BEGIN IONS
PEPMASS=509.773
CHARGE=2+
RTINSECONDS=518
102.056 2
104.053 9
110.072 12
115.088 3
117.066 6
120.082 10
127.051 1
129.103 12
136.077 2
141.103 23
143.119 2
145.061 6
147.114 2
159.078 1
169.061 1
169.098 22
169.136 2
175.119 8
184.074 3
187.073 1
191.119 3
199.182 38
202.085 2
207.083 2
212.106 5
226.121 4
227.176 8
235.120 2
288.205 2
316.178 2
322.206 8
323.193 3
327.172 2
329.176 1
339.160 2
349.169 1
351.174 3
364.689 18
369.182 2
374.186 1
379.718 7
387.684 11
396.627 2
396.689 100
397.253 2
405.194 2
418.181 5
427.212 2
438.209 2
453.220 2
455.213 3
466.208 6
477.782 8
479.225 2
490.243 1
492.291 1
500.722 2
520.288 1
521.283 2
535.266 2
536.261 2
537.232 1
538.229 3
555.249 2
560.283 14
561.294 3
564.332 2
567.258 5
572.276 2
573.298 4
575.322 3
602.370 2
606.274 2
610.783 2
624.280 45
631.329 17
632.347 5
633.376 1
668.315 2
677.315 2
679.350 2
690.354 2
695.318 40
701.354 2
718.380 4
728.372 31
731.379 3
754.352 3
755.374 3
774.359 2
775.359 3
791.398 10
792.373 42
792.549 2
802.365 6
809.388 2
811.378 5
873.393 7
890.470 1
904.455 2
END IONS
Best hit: LIPAGTGM(ox)SR [0.99]
PTMs: oxidation on M8 | Formula: C42H75N13O14S | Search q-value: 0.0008 | Protein match: DNA-directed RNA polymerase subunit beta' (rpoC, A0A8S0WLQ8) | Location: 1135-1144
Peak assignments: {"175.119": "y1", "466.208": "y4", "567.258": "y5", "624.280": "y6", "695.318": "y7", "792.373": "y8", "396.689": "y8 2+", "227.176": "b2", "560.283": "y6-CH4SO", "606.274": "y6-H2O", "339.160": "y7-H2O 2+", "728.372": "y8-CH4SO", "774.359": "y8-H2O", "364.689": "y8-CH4SO 2+", "387.684": "y8-H2O 2+", "199.182": "a2", "141.103": "internal PA-CO", "159.078": "internal GT", "169.098": "internal PA", "226.121": "internal PAG", "104.053": "imm. M"}

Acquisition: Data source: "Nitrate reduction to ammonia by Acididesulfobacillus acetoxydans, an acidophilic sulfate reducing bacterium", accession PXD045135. Sample organism: Acididesulfobacillus acetoxydans. Conditions of this sample: strain: DSM 29876; material: cells; medium: anoxic basal medium with glycerol and yeast extract; time: mid-exponential phase; treatment: sulfate as electron acceptor (20 mM sulfate). Cleavage enzyme: trypsin. Tandem mass spectra were obtained on Orbitrap Exploris 480 by means of HCD fragmentation.